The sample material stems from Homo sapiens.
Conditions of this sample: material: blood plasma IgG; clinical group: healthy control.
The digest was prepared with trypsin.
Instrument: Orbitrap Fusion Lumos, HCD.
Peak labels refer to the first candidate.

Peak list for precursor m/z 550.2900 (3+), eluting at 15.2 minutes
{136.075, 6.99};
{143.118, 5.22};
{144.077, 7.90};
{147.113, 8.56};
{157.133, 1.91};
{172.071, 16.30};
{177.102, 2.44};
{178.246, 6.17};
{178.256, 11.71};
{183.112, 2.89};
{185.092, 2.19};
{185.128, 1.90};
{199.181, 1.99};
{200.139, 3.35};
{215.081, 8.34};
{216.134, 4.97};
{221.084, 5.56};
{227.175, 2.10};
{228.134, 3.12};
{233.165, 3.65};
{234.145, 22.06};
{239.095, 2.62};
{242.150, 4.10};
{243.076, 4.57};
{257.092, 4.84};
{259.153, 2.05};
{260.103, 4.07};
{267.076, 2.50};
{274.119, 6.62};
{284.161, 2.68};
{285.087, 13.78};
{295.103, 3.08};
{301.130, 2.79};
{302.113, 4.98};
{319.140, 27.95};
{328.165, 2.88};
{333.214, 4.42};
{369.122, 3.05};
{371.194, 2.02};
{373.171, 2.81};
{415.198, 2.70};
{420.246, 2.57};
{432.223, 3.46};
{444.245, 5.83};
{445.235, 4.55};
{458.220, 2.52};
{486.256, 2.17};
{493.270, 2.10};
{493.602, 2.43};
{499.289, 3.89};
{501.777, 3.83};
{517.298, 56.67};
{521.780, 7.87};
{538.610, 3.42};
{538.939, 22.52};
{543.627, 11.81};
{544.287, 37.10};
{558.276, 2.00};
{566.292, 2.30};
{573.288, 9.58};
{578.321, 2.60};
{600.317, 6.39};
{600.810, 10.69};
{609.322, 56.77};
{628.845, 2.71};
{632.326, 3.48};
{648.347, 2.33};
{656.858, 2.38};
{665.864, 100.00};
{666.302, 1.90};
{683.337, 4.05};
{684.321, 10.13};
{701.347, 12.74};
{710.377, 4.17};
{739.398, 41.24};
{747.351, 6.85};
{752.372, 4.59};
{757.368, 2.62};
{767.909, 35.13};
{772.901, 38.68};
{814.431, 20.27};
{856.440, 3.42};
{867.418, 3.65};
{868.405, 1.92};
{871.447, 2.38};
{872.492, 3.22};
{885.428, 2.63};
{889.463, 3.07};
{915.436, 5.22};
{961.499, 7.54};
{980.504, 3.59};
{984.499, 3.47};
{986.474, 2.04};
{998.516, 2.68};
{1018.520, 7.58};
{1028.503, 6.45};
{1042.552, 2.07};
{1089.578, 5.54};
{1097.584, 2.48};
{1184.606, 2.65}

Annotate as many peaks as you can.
{"y1": 147.113, "y2": 234.145, "y3": 333.214, "y4": 420.246, "y5": 517.298, "y5^2": 259.153, "y6": 632.326, "y7": 747.351, "y8": 889.463, "y8^2": 445.235, "y9^2": 501.777, "y10": 1089.578, "y11^2": 609.322, "y12^2": 665.864, "y12^3": 444.245, "y13^2": 739.398, "y13^3": 493.270, "y14^2": 767.909, "b2": 172.071, "b3": 319.140, "b4": 432.223, "y2-H2O": 216.134, "y5-H2O": 499.289, "y8-H2O": 871.447, "y11-H2O^2": 600.317, "y11-NH3^2": 600.810, "y12-H2O^2": 656.858, "b3-H2O": 301.130, "b3-NH3": 302.113, "b4-NH3": 415.198, "b10-NH3^2": 558.276, "a2": 144.077, "prec-H2O^3": 544.287, "internal PS": 185.092, "internal IQ": 242.150, "internal PSV": 284.161, "internal PSVS": 371.194, "internal K[Methyl]DD": 373.171, "internal LK[Methyl]DD": 486.256, "y13^3 13C": 493.602}

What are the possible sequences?
NGFIQSLK[Methyl]DDPSVSK
Estimated confidence: 85%
Lower-ranked matches: nothing close